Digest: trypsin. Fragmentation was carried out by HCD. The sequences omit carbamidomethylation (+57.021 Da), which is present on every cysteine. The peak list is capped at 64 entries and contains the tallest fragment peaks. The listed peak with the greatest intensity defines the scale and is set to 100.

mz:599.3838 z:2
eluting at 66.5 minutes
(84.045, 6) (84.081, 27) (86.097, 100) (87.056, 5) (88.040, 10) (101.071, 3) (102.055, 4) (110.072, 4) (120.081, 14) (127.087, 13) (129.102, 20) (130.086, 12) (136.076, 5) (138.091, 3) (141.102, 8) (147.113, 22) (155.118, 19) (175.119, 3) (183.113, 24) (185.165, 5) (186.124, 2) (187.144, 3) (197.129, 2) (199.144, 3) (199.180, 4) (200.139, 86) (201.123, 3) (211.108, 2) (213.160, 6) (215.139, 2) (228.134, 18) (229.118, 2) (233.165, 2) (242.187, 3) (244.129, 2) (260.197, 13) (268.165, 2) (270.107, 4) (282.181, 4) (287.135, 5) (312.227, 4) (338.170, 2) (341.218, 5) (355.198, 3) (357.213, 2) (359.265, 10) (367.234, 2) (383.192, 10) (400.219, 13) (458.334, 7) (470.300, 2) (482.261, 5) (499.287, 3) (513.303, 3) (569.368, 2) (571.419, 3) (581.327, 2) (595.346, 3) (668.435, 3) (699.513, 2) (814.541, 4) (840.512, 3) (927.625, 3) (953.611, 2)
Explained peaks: 147.113 is y1 +K, 260.197 is y2 +L, 359.265 is y3 +V, 458.334 is y4 +V, 571.419 is y5 +L, 228.134 is b2 +NL, 341.218 is b3 +L, 129.102 is y1-H2O, 130.086 is y1-NH3, 242.187 is y2-H2O, 840.512 is y7-NH3, 953.611 is y8-NH3, 211.108 is b2-NH3, 87.056 is a1, 200.139 is a2, 185.165 is internal-LV-CO, 199.144 is internal-VV, 201.123 is internal-LD-CO, 213.160 is internal-LV, 229.118 is internal-LD, 287.135 is internal-DK(+43.01), 312.227 is internal-LVV, 400.219 is internal-LDK(+43.01), 499.287 is internal-DK(+43.01)LV, 513.303 is internal-LLDK(+43.01), 84.081 is imm K-NH3, 86.097 is imm L/I, 88.040 is imm D
Call: NLLDK(+43.01)LVVLK
Confidence in the match: 0.85
Modifications: carbamylation on K5 | Molecular formula: C55H100N14O15 | Calculated monoisotopic mass: 1196.7493 Da | Precursor mass error: +3.2 ppm | Bond coverage: 7 of 9